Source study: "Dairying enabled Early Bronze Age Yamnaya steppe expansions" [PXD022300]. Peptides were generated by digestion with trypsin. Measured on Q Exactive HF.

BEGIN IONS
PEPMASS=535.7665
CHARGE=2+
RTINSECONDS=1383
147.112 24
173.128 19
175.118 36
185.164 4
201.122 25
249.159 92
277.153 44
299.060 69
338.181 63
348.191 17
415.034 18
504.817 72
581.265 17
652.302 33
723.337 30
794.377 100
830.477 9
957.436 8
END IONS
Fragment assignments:
175.118  y1
249.159  a2
277.153  b2
338.181  y2
348.191  b3
581.265  y5
652.302  y6
723.337  y7
794.377  y8
957.436  y9
Top candidate: LYAAAGADYR - high
Calculated monoisotopic mass: 1069.5193 Da; Error: -0.8 ppm; Bond coverage: 7 of 9; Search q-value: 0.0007; Neutral mass: 1069.518 Da; Residues the ladder does not order: G6-D8